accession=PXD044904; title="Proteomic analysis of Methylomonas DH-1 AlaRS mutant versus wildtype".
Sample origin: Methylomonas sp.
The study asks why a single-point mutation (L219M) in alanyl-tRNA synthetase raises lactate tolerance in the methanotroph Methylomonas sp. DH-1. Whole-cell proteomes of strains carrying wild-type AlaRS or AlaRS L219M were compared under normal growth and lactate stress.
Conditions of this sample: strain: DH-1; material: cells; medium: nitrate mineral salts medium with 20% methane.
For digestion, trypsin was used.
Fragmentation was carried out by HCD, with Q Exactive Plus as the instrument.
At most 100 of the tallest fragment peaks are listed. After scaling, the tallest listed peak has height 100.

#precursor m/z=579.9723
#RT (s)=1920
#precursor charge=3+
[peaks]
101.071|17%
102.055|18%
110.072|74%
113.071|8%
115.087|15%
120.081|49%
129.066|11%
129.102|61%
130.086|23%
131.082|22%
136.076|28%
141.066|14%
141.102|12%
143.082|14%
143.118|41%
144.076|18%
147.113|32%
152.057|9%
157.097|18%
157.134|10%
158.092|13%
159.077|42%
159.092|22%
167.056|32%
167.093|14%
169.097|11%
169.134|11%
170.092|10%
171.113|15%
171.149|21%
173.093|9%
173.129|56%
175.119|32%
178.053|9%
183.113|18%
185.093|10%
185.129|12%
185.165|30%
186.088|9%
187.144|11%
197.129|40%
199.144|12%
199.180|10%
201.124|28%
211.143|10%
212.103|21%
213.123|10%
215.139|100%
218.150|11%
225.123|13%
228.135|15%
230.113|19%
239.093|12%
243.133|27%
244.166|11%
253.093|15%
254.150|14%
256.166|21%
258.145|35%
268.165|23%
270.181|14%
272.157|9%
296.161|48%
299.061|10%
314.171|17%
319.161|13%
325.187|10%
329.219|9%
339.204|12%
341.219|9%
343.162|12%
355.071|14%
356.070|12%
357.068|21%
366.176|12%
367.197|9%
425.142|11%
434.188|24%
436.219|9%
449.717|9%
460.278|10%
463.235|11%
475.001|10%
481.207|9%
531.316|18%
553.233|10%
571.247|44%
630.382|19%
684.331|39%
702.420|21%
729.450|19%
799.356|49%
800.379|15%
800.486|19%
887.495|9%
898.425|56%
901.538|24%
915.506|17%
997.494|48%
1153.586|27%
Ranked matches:
- ELAASIGVVVDIHDGDK | 0.99
Molecular formula: C75H124N20O27
Monoisotopic mass: 1736.8945 Da
Share of listed intensity explained: 42%
Backbone bonds with an ion: 11 of 16
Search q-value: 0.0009
Order taken from the database: E1-L2, A4-I6, G7-V8, G15-D16
Labelled peaks:
a1	102.06
Imm-H	110.07
y1-H2O	129.10
y1-NH3	130.09
y1	147.11
int(AAS-H2O)	212.10
a2	215.14
b2-H2O	225.12
int(AAS)	230.11
b2	243.13
int(LAA)	256.17
int(SIG)	258.15
int(IGV)	270.18
b3-H2O	296.16
b3	314.17
y3	319.16
int(DIH)	366.18
b4-H2O	367.20
int(HDGD)	425.14
y4	434.19
y8(2+)	449.72
int(DIHD)	481.21
y5-H2O	553.23
y5	571.25
y6	684.33
y7	799.36
y8	898.43
y9	997.49
y11	1153.59